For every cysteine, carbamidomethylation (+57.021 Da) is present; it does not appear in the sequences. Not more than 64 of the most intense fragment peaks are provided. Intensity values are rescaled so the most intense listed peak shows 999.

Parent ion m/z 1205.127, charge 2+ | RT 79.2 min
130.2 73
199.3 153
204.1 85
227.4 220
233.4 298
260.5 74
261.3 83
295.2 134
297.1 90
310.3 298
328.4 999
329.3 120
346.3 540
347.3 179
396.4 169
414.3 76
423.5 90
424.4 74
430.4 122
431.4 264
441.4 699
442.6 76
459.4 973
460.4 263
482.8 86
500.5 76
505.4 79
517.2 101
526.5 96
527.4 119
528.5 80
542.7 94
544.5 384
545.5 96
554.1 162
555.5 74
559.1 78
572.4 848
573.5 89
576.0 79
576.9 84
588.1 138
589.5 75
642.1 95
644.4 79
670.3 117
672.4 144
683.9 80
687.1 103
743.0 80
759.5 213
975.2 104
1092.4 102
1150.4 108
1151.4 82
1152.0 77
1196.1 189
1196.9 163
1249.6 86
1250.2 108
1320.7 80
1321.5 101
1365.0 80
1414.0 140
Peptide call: IITMLPSSMN[+0.9840]AVEVYSGANGILK
Match probability: 0.70
Other possibilities: IITMLPSSMNAVEVYSGANGILK at M+1 [0.20]
The 1 Da shift has two readings: isotope or deamidation.
Organism: Mus musculus
Identified fragments, taking the likeliest candidate: 130.2 y1-NH3; 199.3 a2; 227.4 b2; 260.5 y2; 310.3 b3-H2O; 328.4 b3; 430.4 y4; 431.4 a4; 441.4 b4-H2O; 442.6 b4-H2O M+1; 459.4 b4; 460.4 b4 M+1; 526.5 y5-H2O; 527.4 y5-NH3; 544.5 y5; 545.5 y5 M+1; 555.5 b5-NH3; 572.4 b5; 573.5 b5 M+1; 576.0 y11 2+; 672.4 y7; 759.5 y8; 1092.4 y21 2+; 1196.1 precursor-H2O 2+; 1320.7 y13

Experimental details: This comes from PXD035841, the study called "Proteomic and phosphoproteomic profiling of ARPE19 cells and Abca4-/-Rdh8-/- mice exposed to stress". Species listed for the study: Homo sapiens and Mus musculus. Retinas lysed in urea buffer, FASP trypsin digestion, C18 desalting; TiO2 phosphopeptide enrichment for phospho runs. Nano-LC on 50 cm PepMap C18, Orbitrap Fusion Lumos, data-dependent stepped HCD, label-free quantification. Sample conditions: genotype: Abca4-/-Rdh8-/- double knockout; material: retina. Digested with trypsin. Instrument = Orbitrap Fusion Lumos; fragmentation = HCD. Low-resolution MS/MS; allow 0.5 m/z on fragment masses.